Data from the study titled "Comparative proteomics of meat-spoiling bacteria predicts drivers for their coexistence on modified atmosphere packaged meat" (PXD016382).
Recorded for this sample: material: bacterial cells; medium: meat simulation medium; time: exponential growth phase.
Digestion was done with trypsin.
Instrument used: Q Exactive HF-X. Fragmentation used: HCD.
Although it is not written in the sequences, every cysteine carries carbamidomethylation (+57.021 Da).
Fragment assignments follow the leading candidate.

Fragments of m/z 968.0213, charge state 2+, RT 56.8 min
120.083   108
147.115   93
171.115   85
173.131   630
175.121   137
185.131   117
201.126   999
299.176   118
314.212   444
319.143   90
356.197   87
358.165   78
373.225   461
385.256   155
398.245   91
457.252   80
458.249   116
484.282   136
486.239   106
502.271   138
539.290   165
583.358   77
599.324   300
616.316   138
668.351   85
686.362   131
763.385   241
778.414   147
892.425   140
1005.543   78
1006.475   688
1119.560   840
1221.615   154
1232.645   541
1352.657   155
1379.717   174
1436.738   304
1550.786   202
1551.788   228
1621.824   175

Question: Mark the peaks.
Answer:
| m/z | ion |
|---|---|
| 175.121 | y(1)+ +R |
| 373.225 | y(3)+ +PT |
| 502.271 | y(4)+ +E |
| 616.316 | y(5)+ +N |
| 763.385 | y(6)+ +F |
| 892.425 | y(7)+ +E |
| 1006.475 | y(8)+ +N |
| 1119.560 | y(9)+ +I |
| 1232.645 | y(10)+ +I |
| 1379.717 | y(11)+ +F |
| 1436.738 | y(12)+ +G |
| 1550.786 | y(13)+ +N |
| 1621.824 | y(14)+ +A |
| 201.126 | b(2)+ +TV |
| 314.212 | b(3)+ +I |
| 356.197 | y(3)-NH3+ |
| 539.290 | b(6)-NH3+ |
| 686.362 | b(7)-NH3+ |
| 173.131 | a(2)+ |
| 185.131 | internal IA |
| 299.176 | internal IAN |
| 319.143 | internal NGF |
| 398.245 | internal VIAN |
| 120.083 | imm F |
| 1551.788 | y(13)+ M+1 |

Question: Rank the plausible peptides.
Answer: TVIANGFIINEFNEPTR (confidence 99%)
Likely also present: VALEAVMSEVQTQSDSLK (2+), giving y(1)+ 147.115, b(2)+ 171.115, b(5)+ 484.282, b(6)+ 583.358, y(9)+ 1005.543, y(11)+ 1221.615, y(12)+ 1352.657